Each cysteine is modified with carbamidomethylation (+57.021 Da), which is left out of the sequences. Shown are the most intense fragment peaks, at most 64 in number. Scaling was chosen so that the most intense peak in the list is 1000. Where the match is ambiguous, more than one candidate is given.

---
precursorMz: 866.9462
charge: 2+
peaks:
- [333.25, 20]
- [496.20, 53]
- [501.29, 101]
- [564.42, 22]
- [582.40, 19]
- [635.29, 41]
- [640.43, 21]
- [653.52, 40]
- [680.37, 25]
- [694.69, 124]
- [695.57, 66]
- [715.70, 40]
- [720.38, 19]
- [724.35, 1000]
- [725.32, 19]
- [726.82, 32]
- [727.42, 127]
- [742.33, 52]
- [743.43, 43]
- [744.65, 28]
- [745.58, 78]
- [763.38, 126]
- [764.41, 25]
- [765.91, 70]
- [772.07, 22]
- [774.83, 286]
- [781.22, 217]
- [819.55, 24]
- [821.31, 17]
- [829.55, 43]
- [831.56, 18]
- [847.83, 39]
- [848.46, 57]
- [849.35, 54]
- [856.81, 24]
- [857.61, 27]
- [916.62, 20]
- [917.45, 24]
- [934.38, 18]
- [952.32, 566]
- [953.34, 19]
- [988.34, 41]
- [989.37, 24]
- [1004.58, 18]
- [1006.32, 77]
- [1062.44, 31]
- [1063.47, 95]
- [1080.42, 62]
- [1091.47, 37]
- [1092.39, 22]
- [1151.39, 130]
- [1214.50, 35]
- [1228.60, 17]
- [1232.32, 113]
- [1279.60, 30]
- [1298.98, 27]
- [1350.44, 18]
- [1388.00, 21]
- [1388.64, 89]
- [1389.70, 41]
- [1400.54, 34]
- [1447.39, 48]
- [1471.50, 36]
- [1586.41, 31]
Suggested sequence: ALTPAQAQPQPEPAADK - high, 99%
Error: -0.8 ppm
Share of listed intensity explained: 68%
Cleavages seen: 10 of 16
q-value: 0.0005
From protein: BolA-like protein (Os01g0866600, A2ZZX8)
Position in protein: 74-90
Neutral mass: 1731.878 Da
Identified fragments: 501.29 [y5] | 635.29 [b7-18] | 640.43 [y12^2] | 724.35 [y14^2] | 727.42 [y7] | 763.38 [b8-18] | 764.41 [b8-18 iso1] | 774.83 [y15^2] | 781.22 [b8] | 934.38 [y9-18] | 952.32 [y9] | 953.34 [y9 iso1] | 988.34 [b10-18] | 1006.32 [b10] | 1062.44 [y10-18] | 1063.47 [y10-17] | 1080.42 [y10] | 1151.39 [y11] | 1214.50 [b12-18] | 1232.32 [b12] | 1279.60 [y12] | 1400.54 [b14] | 1471.50 [b15]

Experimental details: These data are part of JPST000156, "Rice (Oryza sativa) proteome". The sample material stems from Oryza sativa. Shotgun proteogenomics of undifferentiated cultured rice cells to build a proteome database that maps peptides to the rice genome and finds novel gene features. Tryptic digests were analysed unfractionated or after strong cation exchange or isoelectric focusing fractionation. Conditions of this sample: material: undifferentiated cultured cells; extract: tryptic digest; fraction: SCX fraction 1. Proteolytic enzyme: trypsin. Measured on LTQ Orbitrap. Fragment tolerance: 0.5 m/z.